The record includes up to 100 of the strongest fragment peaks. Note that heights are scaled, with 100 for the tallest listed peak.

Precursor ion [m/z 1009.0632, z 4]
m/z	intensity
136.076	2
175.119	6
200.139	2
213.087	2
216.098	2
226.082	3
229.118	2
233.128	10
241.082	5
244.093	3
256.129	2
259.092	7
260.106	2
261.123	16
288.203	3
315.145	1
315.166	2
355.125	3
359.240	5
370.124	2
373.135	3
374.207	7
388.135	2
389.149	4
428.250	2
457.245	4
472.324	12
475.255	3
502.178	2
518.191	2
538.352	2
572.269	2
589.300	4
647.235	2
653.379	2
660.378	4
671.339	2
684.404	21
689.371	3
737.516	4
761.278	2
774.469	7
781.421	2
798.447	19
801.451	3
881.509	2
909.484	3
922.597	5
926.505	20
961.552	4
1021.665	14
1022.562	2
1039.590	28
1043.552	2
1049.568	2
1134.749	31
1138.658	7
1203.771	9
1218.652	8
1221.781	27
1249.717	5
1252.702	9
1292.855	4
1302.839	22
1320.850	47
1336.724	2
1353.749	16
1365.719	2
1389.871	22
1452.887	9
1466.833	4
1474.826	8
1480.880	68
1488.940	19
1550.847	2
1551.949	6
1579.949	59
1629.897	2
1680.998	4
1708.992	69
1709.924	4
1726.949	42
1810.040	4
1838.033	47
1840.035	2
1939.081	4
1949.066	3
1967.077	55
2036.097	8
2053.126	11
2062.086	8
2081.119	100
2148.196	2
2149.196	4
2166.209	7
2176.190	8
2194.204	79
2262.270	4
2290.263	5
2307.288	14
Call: (tmtpro)-K(tmtpro)GQVLSVC(cam)VEEENIIPYITNVLQNPDLALR
Confidence in the match: firm
Formula: C167[13C]14H300N42[15N]4O54S; Precursor error: +0.5 ppm; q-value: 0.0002; Protein match: Clathrin heavy chain 1 (Cltc, P11442); Protein's organism: Rattus norvegicus
Interpreted peaks: 136.076 is imm(Y), 175.119 is y1, 213.087 is int(PD), 216.098 is int(TN), 226.082 is int(EN-H2O), 229.118 is int(VE), 233.128 is int(PY-CO), 241.082 is int(EE-H2O), 244.093 is int(EN), 259.092 is int(EE), 260.106 is int(VC(cam)), 261.123 is int(PY), 288.203 is y2, 315.166 is int(TNV), 355.125 is int(EEN-H2O), 359.240 is y3, 370.124 is int(EEE-H2O), 373.135 is int(EEN), 374.207 is int(IPY), 388.135 is int(EEE), 389.149 is int(C(cam)VE), 428.250 is int(QVLS), 472.324 is y4, 475.255 is int(PYIT), 502.178 is int(EEEN), 518.191 is int(C(cam)VEE), 589.300 is int(PYITN), 684.404 is y6, 737.516 is b1, 781.421 is y7-NH3, 798.447 is y7, 909.484 is y8-NH3, 922.597 is b3, 926.505 is y8, 1021.665 is b4, 1022.562 is y9-NH3, 1039.590 is y9, 1134.749 is b5, 1138.658 is y10, 1203.771 is b6-H2O, 1218.652 is y21-H2O 2+, 1221.781 is b6, 1252.702 is y11, 1292.855 is a7, 1302.839 is b7-H2O, 1320.850 is b7, 1336.724 is y12-NH3, 1353.749 is y12, 1452.887 is a8, 1466.833 is y13, 1480.880 is b8, 1551.949 is a9, 1579.949 is b9, 1629.897 is y14, 1680.998 is a10, 1708.992 is b10, 1709.924 is y15-NH3, 1726.949 is y15, 1810.040 is a11, 1838.033 is b11, 1840.035 is y16, 1939.081 is a12, 1949.066 is b12-H2O, 1967.077 is b12, 2053.126 is a13, 2081.119 is b13, 2166.209 is a14, 2176.190 is b14-H2O, 2194.204 is b14, 2290.263 is b15-NH3, 2307.288 is b15

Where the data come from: In terms of species, the sample is from Rattus norvegicus. Sample conditions: material: hippocampus; time: young adult (8 weeks old at start); tmt mix: ethanol gavage and water gavage rats; fraction: 11. The protease used was trypsin. Data were collected on Q Exactive HF.